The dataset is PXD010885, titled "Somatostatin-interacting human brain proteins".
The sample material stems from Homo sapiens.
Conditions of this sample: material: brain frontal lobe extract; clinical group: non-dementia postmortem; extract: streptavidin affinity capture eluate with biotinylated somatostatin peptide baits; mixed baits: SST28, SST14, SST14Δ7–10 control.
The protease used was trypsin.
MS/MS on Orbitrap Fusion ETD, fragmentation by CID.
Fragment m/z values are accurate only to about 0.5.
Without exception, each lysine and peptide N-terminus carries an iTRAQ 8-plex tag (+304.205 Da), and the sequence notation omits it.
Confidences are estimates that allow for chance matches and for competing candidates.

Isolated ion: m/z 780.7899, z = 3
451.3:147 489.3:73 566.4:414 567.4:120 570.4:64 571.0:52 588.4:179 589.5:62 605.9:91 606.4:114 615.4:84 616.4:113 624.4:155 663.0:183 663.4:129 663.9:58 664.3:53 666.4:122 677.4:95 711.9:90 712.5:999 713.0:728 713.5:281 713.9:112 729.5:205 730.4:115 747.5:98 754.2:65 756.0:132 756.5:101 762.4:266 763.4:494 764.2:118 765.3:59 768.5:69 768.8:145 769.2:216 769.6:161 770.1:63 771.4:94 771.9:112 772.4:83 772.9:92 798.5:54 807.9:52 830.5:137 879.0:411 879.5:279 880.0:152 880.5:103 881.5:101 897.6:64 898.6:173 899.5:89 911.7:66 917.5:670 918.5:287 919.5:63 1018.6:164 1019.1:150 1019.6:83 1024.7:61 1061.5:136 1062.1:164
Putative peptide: AIVPILLDANVSTYDK
Estimated probability: 99%
Error: -3.5 ppm | Intensity explained: 42% | Backbone bonds with an ion: 12 of 15 | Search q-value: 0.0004 | From protein: Syntaxin-binding protein 1 (STXBP1, P61764)
Peak annotations: {"451.3": "y1", "489.3": "b2", "566.4": "y2", "567.4": "y2 iso1", "588.4": "b3", "589.5": "b3 iso1", "605.9": "b9 2+", "663.0": "b10 2+", "712.5": "b11 2+", "729.5": "y3", "730.4": "y3 iso1", "756.0": "b12 2+", "771.9": "y11 2+", "798.5": "b5", "830.5": "y4", "879.0": "b14-H2O 2+", "911.7": "b6", "917.5": "y5", "918.5": "y5 iso1", "1024.7": "b7"}